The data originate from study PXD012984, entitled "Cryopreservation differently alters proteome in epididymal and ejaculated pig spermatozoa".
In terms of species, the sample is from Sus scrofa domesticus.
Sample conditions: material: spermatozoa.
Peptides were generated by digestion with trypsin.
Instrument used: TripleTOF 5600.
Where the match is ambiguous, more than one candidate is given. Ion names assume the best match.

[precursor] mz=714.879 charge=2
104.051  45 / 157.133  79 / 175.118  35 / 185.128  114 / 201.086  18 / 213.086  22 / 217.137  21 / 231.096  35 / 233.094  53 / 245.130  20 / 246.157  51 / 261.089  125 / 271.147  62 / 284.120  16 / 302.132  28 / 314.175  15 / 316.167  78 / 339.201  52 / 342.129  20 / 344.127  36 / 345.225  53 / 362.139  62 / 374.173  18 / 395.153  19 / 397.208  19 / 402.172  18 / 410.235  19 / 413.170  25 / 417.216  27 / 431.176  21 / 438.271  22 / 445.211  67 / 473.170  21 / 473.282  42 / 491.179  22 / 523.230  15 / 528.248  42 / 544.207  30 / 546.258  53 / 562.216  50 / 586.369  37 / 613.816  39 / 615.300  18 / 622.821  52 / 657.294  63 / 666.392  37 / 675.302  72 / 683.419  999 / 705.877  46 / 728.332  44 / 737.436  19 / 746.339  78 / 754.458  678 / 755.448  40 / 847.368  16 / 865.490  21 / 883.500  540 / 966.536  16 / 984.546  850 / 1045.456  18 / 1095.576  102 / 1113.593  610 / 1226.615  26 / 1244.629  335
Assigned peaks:
y1 +R	175.12
y2 +A	246.16
y3 +V	345.23
y4 +Q	473.28
y5 +L	586.37
y6 +P	683.42
y7 +A	754.46
y8 +E	883.50
y9 +T	984.55
y10 +E	1113.59
y11 +M	1244.63
y11++	622.82
b2 +AL	185.13
b3 +M	316.17
b4 +E	445.21
b5 +T	546.26
b6 +E	675.30
b7 +A	746.34
y6-NH3	666.39
y7-NH3	737.44
y8-H2O	865.49
y9-H2O	966.54
y10-H2O	1095.58
y11-H2O	1226.62
y11-H2O++	613.82
b5-H2O	528.25
b6-H2O	657.29
b7-H2O	728.33
a2	157.13
a4	417.22
prec-H2O++	705.88
int EA	201.09
int ET-H2O	213.09
int LM-CO	217.14
int ET	231.10
int ME-CO	233.09
int LM	245.13
int ME	261.09
int TEA	302.13
int PLQ	339.20
int MET-H2O	344.13
int MET	362.14
int LME	374.17
int ETEA	431.18
int PLQV	438.27
int METE	491.18
imm. M	104.05
Putative peptide: ALMETEAPLQVAR
Match confidence: near certain, 99%
Also possible: none
PTMs: none | Monoisotopic mass: 1427.7442 Da | Bond coverage: 11 of 12 | Neutral mass: 1427.743 Da | Stretches of unproven order: A1-L2